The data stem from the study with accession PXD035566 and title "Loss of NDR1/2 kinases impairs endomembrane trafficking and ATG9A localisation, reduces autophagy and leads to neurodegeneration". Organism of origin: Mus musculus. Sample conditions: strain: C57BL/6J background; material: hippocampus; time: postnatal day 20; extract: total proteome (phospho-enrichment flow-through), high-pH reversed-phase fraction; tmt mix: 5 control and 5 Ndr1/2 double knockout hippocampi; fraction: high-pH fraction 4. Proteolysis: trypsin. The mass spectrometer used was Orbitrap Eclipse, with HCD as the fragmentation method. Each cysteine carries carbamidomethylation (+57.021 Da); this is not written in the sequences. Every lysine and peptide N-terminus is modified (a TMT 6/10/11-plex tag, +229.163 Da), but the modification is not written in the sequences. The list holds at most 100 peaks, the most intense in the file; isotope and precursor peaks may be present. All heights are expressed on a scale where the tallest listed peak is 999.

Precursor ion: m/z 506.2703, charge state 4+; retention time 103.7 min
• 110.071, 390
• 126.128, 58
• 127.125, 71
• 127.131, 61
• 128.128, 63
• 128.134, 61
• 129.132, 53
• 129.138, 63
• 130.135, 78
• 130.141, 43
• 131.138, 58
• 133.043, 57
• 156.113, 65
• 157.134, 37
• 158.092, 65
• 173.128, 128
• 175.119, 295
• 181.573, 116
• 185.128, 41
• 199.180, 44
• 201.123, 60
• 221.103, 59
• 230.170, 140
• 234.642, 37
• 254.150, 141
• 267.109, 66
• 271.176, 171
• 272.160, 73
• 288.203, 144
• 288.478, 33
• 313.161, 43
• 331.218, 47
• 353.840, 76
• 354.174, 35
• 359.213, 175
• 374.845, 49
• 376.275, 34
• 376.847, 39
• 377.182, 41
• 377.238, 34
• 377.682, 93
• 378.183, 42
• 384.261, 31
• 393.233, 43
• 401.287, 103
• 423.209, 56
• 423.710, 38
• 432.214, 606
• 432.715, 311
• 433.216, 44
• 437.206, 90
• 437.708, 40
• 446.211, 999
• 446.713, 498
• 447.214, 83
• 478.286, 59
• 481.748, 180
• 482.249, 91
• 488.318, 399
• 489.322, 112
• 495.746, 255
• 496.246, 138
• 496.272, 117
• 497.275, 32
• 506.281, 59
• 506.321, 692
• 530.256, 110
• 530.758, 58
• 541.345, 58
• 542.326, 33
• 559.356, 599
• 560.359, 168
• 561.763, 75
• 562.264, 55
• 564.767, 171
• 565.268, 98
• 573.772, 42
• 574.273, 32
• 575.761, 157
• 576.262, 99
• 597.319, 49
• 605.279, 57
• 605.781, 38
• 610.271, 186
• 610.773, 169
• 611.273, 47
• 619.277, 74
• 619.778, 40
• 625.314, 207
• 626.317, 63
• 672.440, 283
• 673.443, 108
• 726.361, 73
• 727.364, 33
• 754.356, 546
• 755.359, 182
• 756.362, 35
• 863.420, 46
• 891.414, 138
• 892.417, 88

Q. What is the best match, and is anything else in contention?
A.
  EHEEHVCSILASLLR (99%)

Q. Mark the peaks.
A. 446.211 b5²⁺, 559.356 y5, 754.356 b4, 446.713 b5²⁺ isotope, 488.318 y4, 110.071 imm(H), 175.119 y1, 672.440 y6, 495.746 b6²⁺, 625.314 b3, 610.271 b8-H2O²⁺, 755.359 b4 isotope, 359.213 b1, 271.176 y2-NH3, 610.773 b8-H2O²⁺ isotope, 560.359 y5 isotope, 575.761 b7²⁺, 288.203 y2, 254.150 internal-LAS-H2O, 230.170 cleaved tag, 496.246 b6²⁺ isotope, 891.414 b5, 173.128 internal-SI-CO, 496.272 b2, 489.322 y4 isotope, 673.443 y6 isotope, 401.287 y3, 576.262 b7²⁺ isotope, 377.682 b4²⁺, 437.206 b5-H2O²⁺, 892.417 b5 isotope, 447.214 b5²⁺ 2nd isotope, 130.135 tag reporter, 619.277 b8²⁺, 272.160 internal-LAS, 726.361 a4, 127.125 tag reporter, 267.109 internal-HE, 158.092 y1-NH3, 626.317 b3 isotope, 129.138 tag reporter, 128.128 tag reporter, 128.134 tag reporter, 127.131 tag reporter, 201.123 internal-SI, 126.128 tag reporter, 131.138 tag reporter, 541.345 y5-H2O, 133.043 imm(C(cam)), 129.132 tag reporter, 597.319 a3, 331.218 a1, 611.273 b8-H2O²⁺ 2nd isotope, 863.420 a5, 130.141 tag reporter, 313.161 b3²⁺, 378.183 b4²⁺ isotope, 185.128 internal-LA, 437.708 b5-H2O²⁺ isotope, 619.778 b8²⁺ isotope, 157.134 internal-LA-CO, 756.362 b4 2nd isotope, 727.364 a4 isotope, 542.326 y5-NH3, 497.275 b2 isotope, 384.261 y3-NH3

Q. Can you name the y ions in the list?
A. y1, y2, y3, y4, y5 and y6.